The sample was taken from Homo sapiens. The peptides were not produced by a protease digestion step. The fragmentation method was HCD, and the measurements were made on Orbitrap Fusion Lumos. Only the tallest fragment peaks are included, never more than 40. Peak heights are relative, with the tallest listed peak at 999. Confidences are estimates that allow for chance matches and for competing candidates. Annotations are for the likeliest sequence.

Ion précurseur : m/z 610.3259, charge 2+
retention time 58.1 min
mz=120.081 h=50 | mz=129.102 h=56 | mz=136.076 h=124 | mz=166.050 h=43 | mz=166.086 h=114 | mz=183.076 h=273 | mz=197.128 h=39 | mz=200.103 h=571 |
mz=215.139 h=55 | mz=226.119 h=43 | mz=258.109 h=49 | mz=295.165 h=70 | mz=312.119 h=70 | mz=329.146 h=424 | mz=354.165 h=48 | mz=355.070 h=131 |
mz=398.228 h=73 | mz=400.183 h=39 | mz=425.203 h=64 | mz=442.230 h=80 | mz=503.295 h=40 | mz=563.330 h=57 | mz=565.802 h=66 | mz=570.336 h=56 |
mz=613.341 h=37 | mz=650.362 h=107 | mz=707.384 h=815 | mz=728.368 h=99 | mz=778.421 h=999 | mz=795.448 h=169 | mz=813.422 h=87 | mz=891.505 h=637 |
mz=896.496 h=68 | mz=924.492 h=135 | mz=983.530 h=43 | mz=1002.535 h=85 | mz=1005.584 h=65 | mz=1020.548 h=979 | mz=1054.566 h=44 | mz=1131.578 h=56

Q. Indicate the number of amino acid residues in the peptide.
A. Its length is 12 residues.

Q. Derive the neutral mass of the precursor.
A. By the relation M = (m/z − 1.00728) × 2, M is 1218.637 Da.

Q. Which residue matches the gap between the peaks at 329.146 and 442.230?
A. The gap amounts to 113.084; the matching residue is leucine or isoleucine (L/I) at residue mass 113.084.

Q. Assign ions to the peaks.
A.
ion	m/z
y1	166.086
y5	563.330
y6	650.362
y7	707.384
y8	778.421
y9	891.505
y10	1020.548
b2	200.103
b3	329.146
b4	442.230
b8	813.422
b10	983.530
b11	1054.566
y10-H2O	1002.535
y11-NH3	1131.578
y11-H2O 2+	565.802
b2-NH3	183.076
b3-NH3	312.119
b4-NH3	425.203
internal QE	258.109
imm. F	120.081

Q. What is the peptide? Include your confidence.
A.
1. AQELAGSRIGAF, 99%

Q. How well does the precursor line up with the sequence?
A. Theoretical m/z 610.3251; mass error +1.3 ppm.